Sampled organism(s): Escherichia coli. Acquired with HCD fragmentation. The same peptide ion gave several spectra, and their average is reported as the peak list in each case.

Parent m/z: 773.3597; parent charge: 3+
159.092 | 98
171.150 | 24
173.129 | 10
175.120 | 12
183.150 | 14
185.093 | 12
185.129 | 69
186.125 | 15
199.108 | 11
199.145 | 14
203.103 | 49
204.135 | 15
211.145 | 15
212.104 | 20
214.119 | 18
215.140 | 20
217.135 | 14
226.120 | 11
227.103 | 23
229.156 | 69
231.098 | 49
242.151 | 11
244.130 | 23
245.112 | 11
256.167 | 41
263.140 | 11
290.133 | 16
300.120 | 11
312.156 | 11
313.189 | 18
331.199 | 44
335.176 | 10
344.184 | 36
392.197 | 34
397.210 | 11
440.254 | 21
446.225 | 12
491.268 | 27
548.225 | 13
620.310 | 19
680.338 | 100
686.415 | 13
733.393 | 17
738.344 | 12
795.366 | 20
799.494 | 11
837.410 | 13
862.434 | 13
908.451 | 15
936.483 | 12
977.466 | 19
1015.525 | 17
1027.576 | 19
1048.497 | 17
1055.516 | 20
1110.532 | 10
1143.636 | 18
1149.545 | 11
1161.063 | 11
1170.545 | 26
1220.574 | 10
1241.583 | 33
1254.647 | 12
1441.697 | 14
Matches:
* TEWMVTESLADFLDPHDPSK | 99%
Chemical formula: C103H152N24O35S; Matched intensity: 37%; Cleavages seen: 11 of 19
Interpreted peaks:
y3: 331.199
y4: 446.225
y6: 680.338
y7: 795.366
y8: 908.451
y9: 1055.516
y10: 1170.545
y11: 1241.583
y13: 1441.697
b2: 231.098
b4: 548.225
y3-H2O: 313.189
a2: 203.103
int. DPS: 300.120
W immonium: 159.092